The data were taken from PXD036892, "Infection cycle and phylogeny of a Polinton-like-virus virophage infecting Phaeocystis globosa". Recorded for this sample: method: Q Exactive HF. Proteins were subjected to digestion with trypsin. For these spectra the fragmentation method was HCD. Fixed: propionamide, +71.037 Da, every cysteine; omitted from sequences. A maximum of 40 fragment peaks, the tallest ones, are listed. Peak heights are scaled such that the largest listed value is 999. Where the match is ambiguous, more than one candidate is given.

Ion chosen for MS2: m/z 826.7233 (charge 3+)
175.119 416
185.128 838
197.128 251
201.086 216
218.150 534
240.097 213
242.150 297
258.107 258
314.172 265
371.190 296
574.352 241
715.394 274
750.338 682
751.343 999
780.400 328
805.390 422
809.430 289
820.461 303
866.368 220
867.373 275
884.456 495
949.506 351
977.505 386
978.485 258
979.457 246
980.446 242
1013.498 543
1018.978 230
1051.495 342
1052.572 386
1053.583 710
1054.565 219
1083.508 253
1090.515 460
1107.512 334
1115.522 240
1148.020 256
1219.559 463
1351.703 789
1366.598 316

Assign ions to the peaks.
218.150 = y2 +AK, 574.352 = y5 +KEV, 884.456 = y7 +YM[Oxidation], 1013.498 = y8 +E, 1018.978 = y16^2, 185.128 = b2 +LA, 314.172 = b3 +E, 1090.515 = b9, 1219.559 = b10 +E, 1366.598 = b11 +M[Oxidation], 820.461 = y7-64, 750.338 = y12-18^2, 780.400 = b7-18, 805.390 = prec-64^3

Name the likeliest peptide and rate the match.
LAEQAERYEEM[Oxidation]VEYM[Oxidation]KEVAK
Certainty: 99%

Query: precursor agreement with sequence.
The m/z calculates to 826.7224, so the error is +1.1 ppm.

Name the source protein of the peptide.
14-3-3 domain-containing protein (PANT1444_LOCUS8585, A0A7S0HLR5, Phaeocystis antarctica), residues 4 to 23.

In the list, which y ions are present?
y2, y5, y7, y8 and y16.

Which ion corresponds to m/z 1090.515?
m/z 1090.515 is b9: the first 9 residues (LAEQAERYE), charge 1+.